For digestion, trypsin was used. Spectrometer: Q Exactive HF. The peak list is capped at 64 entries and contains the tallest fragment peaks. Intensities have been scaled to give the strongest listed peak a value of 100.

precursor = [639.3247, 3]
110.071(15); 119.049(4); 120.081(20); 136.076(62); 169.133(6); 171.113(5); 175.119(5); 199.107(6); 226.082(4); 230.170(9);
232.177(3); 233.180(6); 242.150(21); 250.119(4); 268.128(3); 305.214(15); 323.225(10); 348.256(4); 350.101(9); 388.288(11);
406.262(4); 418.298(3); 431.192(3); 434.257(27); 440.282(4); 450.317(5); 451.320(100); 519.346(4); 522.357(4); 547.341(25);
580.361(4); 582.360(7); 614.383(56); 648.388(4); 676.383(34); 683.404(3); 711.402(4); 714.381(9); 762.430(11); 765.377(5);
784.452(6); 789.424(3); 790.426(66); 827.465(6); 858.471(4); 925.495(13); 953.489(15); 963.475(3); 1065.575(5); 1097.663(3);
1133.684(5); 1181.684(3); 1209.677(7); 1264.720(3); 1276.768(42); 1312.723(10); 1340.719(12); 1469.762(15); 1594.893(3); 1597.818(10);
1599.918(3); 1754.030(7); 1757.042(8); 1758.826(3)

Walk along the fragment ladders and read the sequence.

The precursor sits at m/z 639.3247 with charge 3+, so the neutral mass is 1914.952 Da.

y ions in order from the C-terminus, measured from water plus a proton (19.018):
y1 451.320: +432.302 = K(+304.21)
y2 614.383: +163.063 = Y
y3 765.377: +150.994 = C(+47.98)
y5 963.475: +198.098 = a mass that would fit P + T
The last y ion falls 952.48 short of MH+, which corresponds to an open gap

b ladder as read from the N-terminus, with a proton (1.007) as the base:
b1 434.257: +433.250 = E with the terminal +304.21
b2 547.341: +113.084 = L/I
b3 676.383: +129.042 = E
b4 790.426: +114.043 = N
b5 953.489: +163.063 = Y

The steps fix [TMTpro]-ELENY<198.098>C[Trioxidation]YK[TMTpro], where a mass stands for residues that they leave open. L = Leu or Ile.

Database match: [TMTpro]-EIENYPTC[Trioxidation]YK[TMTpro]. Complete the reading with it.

PT weighs 198.100, for the gap of 198.098.
Its calculated mass is 1914.953 Da, and the precursor gives 1914.952.

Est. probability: 90%
Peak labels:
136.076 → Y immonium
171.113 → int PT-CO
199.107 → int PT
305.214 → tag ion
350.101 → int PTC[Trioxidation]
406.262 → a1
434.257 → b1
451.320 → y1
519.346 → a2
547.341 → b2
614.383 → y2
648.388 → a3
676.383 → b3
762.430 → a4
765.377 → y3
790.426 → b4
925.495 → a5
953.489 → b5
963.475 → y5